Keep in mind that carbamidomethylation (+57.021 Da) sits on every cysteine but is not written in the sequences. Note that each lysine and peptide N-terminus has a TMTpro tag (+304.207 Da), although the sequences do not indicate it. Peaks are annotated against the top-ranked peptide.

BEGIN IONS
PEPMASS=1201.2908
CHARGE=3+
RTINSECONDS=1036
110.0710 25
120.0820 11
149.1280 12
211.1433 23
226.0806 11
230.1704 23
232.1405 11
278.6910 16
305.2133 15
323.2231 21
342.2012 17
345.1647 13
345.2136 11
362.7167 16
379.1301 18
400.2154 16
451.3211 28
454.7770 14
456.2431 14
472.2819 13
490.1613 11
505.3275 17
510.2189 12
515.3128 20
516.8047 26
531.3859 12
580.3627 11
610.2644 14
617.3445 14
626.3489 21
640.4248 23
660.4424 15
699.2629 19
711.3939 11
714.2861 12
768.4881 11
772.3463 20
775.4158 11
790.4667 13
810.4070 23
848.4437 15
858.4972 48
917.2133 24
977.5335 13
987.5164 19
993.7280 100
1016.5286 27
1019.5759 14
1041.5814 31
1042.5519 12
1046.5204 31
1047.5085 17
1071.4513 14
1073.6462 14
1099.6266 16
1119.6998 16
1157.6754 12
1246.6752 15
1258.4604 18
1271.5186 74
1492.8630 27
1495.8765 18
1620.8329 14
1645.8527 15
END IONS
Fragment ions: 451.3211 y1 +K | 626.3489 y8++ | 1492.8630 y10 +LQ | 531.3859 b2 +LL | 1246.6752 b8 | 1620.8329 b11 +MNE | 617.3445 y8-H2O++ | 120.0820 immonium F | 305.2133 whole tag
Putative peptide: LLEETQLDMNEFDNLLQPIIDTCTK
Probability correct: 90%
Modifications: only the fixed ones
Formula: C145[13C]14H259N33[15N]4O52S2
Monoisotopic mass: 3600.8552 Da
Share of listed intensity explained: 13%
Organism: Homo sapiens
Observed mass: 3600.851 Da

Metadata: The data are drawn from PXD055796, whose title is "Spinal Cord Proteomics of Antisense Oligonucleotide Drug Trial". The analysed material came from Homo sapiens. Recorded for this sample: run type: fraction series; material: spinal cord tissue; extract: high-pH reversed-phase peptide fraction; fraction: 86. Proteolysis was carried out with trypsin. Recorded with HCD fragmentation (instrument: Orbitrap Astral).